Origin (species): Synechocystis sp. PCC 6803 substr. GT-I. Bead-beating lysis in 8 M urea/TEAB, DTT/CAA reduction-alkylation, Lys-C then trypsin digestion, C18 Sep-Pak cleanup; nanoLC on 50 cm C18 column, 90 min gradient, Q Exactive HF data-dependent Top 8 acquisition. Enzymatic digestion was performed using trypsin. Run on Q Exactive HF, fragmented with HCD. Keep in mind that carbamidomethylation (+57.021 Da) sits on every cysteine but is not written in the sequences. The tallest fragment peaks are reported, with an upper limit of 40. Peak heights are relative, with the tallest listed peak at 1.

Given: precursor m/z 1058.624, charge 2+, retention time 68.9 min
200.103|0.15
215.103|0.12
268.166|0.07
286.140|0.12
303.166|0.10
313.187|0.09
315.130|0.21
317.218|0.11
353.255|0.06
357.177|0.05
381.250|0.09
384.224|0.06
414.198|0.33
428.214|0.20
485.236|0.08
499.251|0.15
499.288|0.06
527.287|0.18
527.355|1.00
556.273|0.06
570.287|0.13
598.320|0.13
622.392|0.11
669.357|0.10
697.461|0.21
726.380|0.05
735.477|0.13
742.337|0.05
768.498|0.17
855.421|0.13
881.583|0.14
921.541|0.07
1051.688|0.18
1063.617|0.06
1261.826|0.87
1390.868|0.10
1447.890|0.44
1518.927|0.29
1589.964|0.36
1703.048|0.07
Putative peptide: VDAQIAAGEPIGLLAGIPIGIK - confident
Modifications: none | Explained intensity: 85% | Backbone bonds with an ion: 14 of 21 | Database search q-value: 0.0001 | Protein match: Glutamyl-tRNA(Gln) amidotransferase subunit A (gatA, P73558) | Organism: Synechocystis sp. | Order not fixed by the main ion series: V1-D2, P10-I11, G12-L13, G16-I17, P18-I19, G20-K22
Peak labels: 200.10 -> int(AQ); 215.10 -> b2; 268.17 -> int(PIG); 286.14 -> b3; 313.19 -> int(AQI); 315.13 -> int(DAQ); 317.22 -> y3; 381.25 -> int(PIGL); 384.22 -> int(AQIA); 414.20 -> b4; 428.21 -> int(DAQI); 499.29 -> a5; 527.29 -> b5; 527.36 -> y5; 598.32 -> b6; 669.36 -> b7; 697.46 -> y7; 726.38 -> b8; 768.50 -> y8; 855.42 -> b9; 881.58 -> y9; 1051.69 -> y11; 1261.83 -> y13; 1390.87 -> y14; 1447.89 -> y15; 1518.93 -> y16; 1589.96 -> y17; 1703.05 -> y18